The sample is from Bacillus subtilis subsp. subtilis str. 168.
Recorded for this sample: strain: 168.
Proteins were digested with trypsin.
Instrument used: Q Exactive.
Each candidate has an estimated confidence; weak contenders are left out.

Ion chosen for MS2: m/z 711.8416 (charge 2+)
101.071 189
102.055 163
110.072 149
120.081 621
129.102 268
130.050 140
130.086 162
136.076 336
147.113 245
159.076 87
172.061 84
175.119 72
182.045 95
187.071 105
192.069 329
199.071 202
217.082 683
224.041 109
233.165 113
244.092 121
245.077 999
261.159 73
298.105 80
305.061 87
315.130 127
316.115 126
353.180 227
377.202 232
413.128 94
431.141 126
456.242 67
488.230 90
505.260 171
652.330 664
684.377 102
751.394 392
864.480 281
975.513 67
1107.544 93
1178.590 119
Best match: N[+0.9840]EADQLVFQTEK (confidence 99%)
Mods: deamidation on N1; Formula: C61H95N15O24; Calculated mass: 1421.6674 Da; Mass error: +0.8 ppm; Matched intensity: 74%; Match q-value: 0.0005; Source protein: Chaperone protein DnaK (dnaK, P17820); Location: 507-518; Species: Bacillus subtilis; Observed mass: 1421.669 Da
Annotation:
| m/z | ion |
|---|---|
| 147.113 | y1 |
| 377.202 | y3 |
| 505.260 | y4 |
| 652.330 | y5 |
| 751.394 | y6 |
| 864.480 | y7 |
| 1178.590 | y10 |
| 245.077 | b2 |
| 316.115 | b3 |
| 431.141 | b4 |
| 129.102 | y1-H2O |
| 130.086 | y1-NH3 |
| 488.230 | y4-NH3 |
| 975.513 | y8-NH3 |
| 298.105 | b3-H2O |
| 413.128 | b4-H2O |
| 217.082 | a2 |
| 159.076 | int. AD-CO |
| 187.071 | int. AD |
| 244.092 | int. DQ |
| 315.130 | int. ADQ |
| 456.242 | int. DQLV |
| 101.071 | imm(Q) |
| 102.055 | imm(E) |
| 120.081 | imm(F) |